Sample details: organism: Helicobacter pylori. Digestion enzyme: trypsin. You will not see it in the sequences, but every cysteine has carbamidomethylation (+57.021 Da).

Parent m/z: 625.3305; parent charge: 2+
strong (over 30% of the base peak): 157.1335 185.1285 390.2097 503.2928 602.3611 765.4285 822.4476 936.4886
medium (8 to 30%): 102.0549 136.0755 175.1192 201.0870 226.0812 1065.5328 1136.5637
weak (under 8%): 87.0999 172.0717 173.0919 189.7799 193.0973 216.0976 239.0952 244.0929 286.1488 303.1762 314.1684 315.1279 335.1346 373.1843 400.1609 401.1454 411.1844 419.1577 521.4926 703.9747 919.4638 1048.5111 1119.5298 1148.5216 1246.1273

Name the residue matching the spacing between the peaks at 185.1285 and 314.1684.
The step is 129.0399; glutamate (E) has residue mass 129.0426 and matches it.

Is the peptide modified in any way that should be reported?
No.

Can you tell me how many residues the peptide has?
Number of residues: 11.

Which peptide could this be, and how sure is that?
LAENGYVISQR
Confidence in the match: 99%

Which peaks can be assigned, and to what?
m/z 157.1335: a2
m/z 185.1285: b2
m/z 602.3611: y5
m/z 503.2928: y4
m/z 822.4476: y7
m/z 390.2097: y3
m/z 936.4886: y8
m/z 765.4285: y6
m/z 1065.5328: y9
m/z 175.1192: y1
m/z 102.0549: imm E
m/z 136.0755: imm Y
m/z 201.0870: int(AE)
m/z 1136.5637: y10
m/z 226.0812: int(EN-H2O)
m/z 335.1346: int(NGY)
m/z 303.1762: y2
m/z 1048.5111: y9-NH3
m/z 244.0929: int(EN)
m/z 919.4638: y8-NH3
m/z 173.0919: int(AE-CO)
m/z 373.1843: y3-NH3
m/z 314.1684: b3
m/z 315.1279: int(AEN)
m/z 172.0717: int(NG)
m/z 286.1488: y2-NH3
m/z 216.0976: int(SQ)
m/z 411.1844: b4-NH3